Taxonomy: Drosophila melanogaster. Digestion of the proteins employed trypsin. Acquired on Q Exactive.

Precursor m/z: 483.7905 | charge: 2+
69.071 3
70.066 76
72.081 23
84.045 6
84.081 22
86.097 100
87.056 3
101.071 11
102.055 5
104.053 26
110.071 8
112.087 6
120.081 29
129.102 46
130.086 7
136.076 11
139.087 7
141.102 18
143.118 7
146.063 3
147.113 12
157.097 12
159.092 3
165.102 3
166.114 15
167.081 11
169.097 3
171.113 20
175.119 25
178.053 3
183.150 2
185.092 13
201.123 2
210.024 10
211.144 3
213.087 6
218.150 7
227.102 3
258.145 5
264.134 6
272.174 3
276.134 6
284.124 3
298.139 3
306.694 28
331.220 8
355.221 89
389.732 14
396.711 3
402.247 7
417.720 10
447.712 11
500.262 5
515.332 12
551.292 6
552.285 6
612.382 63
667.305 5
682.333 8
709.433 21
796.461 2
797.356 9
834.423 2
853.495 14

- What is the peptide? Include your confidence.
  IGSPPIINR
Confidence in the match: firm, 99%
Other candidates: none close

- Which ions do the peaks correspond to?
  y1 175.119, y3 402.247, y4 515.332, y5 612.382, y5^2+ 306.694, y6 709.433, y6^2+ 355.221, y7 796.461, y8 853.495, b2 171.113, b3 258.145, y7-H2O^2+ 389.732, a2 143.118, internal SP-CO 157.097, internal SP-H2O 167.081, internal PI-CO 183.150, internal SP 185.092, internal PI 211.144, immonium P 70.066, immonium L/I 86.097, immonium N 87.056, immonium R-NH3 112.087

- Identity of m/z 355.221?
  m/z 355.221 is labelled y6^2+, which refers to the last 6 residues (PPIINR), charge 2+.

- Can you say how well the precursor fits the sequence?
  +0.7 ppm, based on a calculated m/z of 483.7902.